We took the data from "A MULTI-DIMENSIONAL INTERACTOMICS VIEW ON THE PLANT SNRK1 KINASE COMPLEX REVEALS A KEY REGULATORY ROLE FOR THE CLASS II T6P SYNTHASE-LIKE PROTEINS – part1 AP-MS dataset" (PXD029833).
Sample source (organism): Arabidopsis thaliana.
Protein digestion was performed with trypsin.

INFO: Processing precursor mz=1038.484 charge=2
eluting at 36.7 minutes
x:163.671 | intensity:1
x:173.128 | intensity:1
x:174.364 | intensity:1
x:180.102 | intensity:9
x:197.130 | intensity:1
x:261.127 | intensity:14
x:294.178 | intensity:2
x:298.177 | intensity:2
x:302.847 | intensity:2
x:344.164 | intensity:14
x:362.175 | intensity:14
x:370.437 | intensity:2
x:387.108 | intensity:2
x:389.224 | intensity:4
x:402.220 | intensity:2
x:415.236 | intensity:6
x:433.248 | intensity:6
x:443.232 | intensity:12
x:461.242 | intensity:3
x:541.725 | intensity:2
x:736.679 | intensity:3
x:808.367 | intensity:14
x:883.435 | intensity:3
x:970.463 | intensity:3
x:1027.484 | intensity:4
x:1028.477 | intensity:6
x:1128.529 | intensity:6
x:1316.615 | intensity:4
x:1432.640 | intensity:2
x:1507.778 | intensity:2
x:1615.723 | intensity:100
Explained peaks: y2 (294.178) | y7 (883.435) | y8 (970.463) | y9 (1027.484) | y10 (1128.529) | y12 (1316.615) | y15 (1615.723) | y15++ (808.367) | b2 (261.127) | b3 (362.175) | b4 (461.242) | b2-CH4SO (197.130) | b3-CH4SO (298.177) | b3-H2O (344.164) | b4-H2O (443.232) | a4 (433.248)
Peptide candidates:
  LM[+15.9949]TVPSDSTTGSSGNW[+31.9898]LFK - probable
Calculated mass: 2074.9517 Da; Explained intensity: 82%; Bonds covered: 9 of 18; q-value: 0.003; Organism: Arabidopsis thaliana; Precursor neutral mass: 2074.953 Da